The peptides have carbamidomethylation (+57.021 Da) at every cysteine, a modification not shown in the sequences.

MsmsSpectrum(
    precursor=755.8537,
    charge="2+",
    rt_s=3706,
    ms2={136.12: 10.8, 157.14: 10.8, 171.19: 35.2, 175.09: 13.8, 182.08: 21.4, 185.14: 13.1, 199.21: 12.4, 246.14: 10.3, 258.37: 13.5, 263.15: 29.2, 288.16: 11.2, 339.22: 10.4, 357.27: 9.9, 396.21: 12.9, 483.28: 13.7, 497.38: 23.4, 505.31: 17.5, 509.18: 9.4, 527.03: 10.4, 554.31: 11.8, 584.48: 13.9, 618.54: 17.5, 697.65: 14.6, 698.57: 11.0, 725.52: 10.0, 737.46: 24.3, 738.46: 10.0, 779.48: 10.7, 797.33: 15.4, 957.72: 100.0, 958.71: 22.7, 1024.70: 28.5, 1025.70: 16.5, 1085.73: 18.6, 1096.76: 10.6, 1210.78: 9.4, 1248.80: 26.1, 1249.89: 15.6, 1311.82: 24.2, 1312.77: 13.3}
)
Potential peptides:
1) DM(+15.99)YGAPYLSPQPR | 0.99
Modified residues: oxidation on M2 | Formula: C67H99N17O21S | Calculated mass: 1509.6922 Da | Cleavages seen: 7 of 12 | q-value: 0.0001 | Observed mass: 1509.693 Da | Stretches of unproven order: D1-M2, P6-Y7, P10-R13
Annotated peaks:
136.12	imm Y
246.14	b2-NH3
263.15	b2
483.28	b4
497.38	y4
554.31	b5
584.48	y5
697.65	y6
957.72	y8
958.71	y8 iso1
1085.73	y10
1248.80	y11
1249.89	y11 iso1

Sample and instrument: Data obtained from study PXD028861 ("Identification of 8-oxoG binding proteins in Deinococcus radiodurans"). Species of origin: Deinococcus radiodurans R1 = ATCC 13939 = DSM 20539. Lysates were pulled down with biotinylated 8-oxoG or unmodified 24-mer RNA on streptavidin beads and eluted with high salt. The eluate was run briefly into SDS-PAGE and digested with trypsin in-gel. LC-MS/MS on Orbitrap, with Sequest HT spectral counting. Recorded for this sample: strain: R1 (ATCC 13939); material: whole-cell lysate; genotype: wild type; treatment: 8-oxoG-modified RNA bait; medium: TGY; time: harvested at OD600 0.8; extract: RNA affinity pull-down eluate. Peptides were produced with trypsin as the protease. MS/MS fragmentation: HCD. Fragment masses are of low resolution, good to about 0.5 m/z.